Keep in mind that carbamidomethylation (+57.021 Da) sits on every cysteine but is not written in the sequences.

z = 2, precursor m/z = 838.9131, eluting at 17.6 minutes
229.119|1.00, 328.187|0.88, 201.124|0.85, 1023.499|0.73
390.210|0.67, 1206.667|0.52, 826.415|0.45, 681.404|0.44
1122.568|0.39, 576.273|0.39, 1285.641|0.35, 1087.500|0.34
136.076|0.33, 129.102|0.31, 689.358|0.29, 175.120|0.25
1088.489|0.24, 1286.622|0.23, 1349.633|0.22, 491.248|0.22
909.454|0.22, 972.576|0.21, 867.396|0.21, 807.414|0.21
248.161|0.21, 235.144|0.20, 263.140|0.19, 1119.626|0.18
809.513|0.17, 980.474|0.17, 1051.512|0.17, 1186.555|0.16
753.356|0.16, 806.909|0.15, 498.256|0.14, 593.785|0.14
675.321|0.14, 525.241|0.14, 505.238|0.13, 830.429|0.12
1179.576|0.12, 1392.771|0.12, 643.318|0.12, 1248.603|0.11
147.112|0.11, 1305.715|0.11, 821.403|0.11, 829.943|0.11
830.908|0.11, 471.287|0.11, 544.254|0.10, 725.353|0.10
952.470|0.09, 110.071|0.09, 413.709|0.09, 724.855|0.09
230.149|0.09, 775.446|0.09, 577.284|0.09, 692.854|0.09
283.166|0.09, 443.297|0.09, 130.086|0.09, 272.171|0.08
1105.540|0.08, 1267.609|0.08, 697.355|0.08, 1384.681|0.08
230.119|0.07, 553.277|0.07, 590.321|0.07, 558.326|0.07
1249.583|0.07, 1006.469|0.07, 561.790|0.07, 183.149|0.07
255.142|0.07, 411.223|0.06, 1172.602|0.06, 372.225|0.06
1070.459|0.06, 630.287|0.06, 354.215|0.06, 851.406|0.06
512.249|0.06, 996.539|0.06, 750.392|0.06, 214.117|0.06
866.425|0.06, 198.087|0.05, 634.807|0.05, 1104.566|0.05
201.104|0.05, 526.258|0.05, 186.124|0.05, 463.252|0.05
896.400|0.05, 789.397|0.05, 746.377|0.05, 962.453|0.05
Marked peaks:
ion	m/z
H immonium	110.071
Y immonium	136.076
y1+	175.120
int(VN-CO)	186.124
a2+	201.124
int(VN)	214.117
b2+	229.119
int(VY-CO)	235.144
int(VY)	263.140
b3+	328.187
y3+	390.210
y7++	413.709
b4+	491.248
y4+	505.238
y9-CH4SO++	512.249
y9++	544.254
y10-CH4SO++	561.790
y5+	576.273
b5+	590.321
y10++	593.785
y11-CH4SO++	643.318
y11++	675.321
y6+	689.358
y12-CH4SO++	692.854
y12++	724.855
y12++ iso1	725.353
parent-CH4SO++	806.909
parent-CH4SO++ iso1	807.414
y7+	826.415
b7+	851.406
y8-CH4SO+	909.454
y9-CH4SO+	1023.499
y9-NH3+	1070.459
y9+	1087.500
y10-CH4SO+	1122.568
y10+	1186.555
y11+	1349.633
Top candidate: DIVYVNM(+15.99)HLADSQR
Match confidence: highly likely, 90%
Elemental formula: C71H113N21O24S
Calculated monoisotopic mass: 1675.7988 Da
Precursor error: +7.7 ppm
Matched intensity: 56%
Cleavages seen: 10 of 13
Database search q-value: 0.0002
Protein match: Pyrimidine/purine nucleotide 5'-monophosphate nucleosidase (VC_0899, Q9KTK3)

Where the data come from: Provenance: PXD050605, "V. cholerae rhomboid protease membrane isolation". Taxon: Vibrio cholerae O1 biovar El Tor str. N16961. Digestion was done with trypsin. The experiment used Orbitrap Fusion Lumos as its mass spectrometer.